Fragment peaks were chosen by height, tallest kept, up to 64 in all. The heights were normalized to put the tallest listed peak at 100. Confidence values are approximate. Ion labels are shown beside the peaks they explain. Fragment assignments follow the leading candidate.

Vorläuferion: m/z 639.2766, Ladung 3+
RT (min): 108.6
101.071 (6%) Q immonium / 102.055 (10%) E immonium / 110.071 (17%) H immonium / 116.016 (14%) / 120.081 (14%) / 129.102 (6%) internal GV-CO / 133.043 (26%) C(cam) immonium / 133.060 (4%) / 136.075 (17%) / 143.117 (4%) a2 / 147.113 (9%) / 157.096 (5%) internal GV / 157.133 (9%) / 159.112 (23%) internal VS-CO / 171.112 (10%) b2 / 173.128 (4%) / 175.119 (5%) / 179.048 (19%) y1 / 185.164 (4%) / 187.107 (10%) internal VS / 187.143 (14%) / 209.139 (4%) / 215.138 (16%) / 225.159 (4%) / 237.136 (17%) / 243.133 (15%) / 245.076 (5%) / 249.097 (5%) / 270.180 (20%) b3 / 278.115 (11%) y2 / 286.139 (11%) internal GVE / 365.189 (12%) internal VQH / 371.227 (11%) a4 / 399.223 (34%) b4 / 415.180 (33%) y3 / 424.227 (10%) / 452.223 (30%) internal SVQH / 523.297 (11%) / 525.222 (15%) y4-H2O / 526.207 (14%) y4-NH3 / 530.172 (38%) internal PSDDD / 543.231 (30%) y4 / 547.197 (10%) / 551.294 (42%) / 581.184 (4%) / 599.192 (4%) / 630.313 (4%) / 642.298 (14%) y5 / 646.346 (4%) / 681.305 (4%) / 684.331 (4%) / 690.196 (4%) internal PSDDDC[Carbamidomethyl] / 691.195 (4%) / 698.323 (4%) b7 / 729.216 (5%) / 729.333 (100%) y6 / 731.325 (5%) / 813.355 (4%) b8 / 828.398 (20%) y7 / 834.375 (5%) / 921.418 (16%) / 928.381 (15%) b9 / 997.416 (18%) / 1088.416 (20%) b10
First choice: LGVEPSDDDC[Carbamidomethyl]VSVQHVC[Carbamidomethyl], almost certain
Modifications: carbamidomethylation on C10 and carbamidomethylation on C17; Chemical formula: C77H122N22O31S2; Theoretical neutral mass: 1914.8088 Da; Intensity explained: 65%; Organism: Homo sapiens; Observed mass: 1914.808 Da

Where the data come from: Sample: Homo sapiens. Sample conditions: material: colorectal tissue, microdissected cells (FFPE); clinical group: normal mucosa. Note that fragmentation was by HCD.